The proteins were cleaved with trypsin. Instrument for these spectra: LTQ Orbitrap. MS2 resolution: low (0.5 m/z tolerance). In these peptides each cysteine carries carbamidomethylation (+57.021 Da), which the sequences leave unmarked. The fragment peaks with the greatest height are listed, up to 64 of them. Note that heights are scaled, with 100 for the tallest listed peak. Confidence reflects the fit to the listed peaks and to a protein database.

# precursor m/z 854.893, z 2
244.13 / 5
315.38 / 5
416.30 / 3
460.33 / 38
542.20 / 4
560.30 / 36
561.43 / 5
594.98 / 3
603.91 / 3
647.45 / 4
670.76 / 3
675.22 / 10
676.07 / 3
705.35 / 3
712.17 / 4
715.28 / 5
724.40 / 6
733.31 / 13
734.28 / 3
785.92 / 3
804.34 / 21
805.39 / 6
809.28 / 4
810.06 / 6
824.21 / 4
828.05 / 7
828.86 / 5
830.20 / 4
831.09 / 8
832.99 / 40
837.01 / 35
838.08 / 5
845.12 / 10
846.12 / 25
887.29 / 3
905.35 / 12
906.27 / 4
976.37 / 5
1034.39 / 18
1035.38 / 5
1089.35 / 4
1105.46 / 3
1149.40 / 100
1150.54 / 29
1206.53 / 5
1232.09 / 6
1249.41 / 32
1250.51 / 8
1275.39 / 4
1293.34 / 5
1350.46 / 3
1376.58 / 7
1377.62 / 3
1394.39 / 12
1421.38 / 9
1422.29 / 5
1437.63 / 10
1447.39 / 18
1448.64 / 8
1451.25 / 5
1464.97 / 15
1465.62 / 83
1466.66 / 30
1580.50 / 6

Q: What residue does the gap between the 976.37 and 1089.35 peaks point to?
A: The spacing of 112.98 matches leucine or isoleucine (L/I), whose residue mass is 113.08.

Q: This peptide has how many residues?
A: Peptide length = 16 residues.

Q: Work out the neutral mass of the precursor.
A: The calculation (m/z − 1.00728) × 2 returns 1707.771 Da.

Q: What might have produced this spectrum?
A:
* TRSDCLATEDGSTAPK (confidence 99%)

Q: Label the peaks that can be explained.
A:
y2 244.13
y4 416.30
b4 460.33
y6-H2O 542.20
y6 560.30
y6 13C 561.43
y7 675.22
y7 13C 676.07
a6 705.35
b6-H2O 715.28
b6 733.31
b6 13C 734.28
b7 or y8 804.34
precursor-H2O^2+ 846.12
y9 or b8 905.35
y10 976.37
b9 1034.39
b9 13C 1035.38
y11 1089.35
b10 1149.40
b10 13C 1150.54
b11 1206.53
y12 1249.41
y12 13C 1250.51
b12-H2O 1275.39
b12 1293.34
b13-H2O 1376.58
b13 1394.39
a14 1437.63
b14 1465.62
b14 13C 1466.66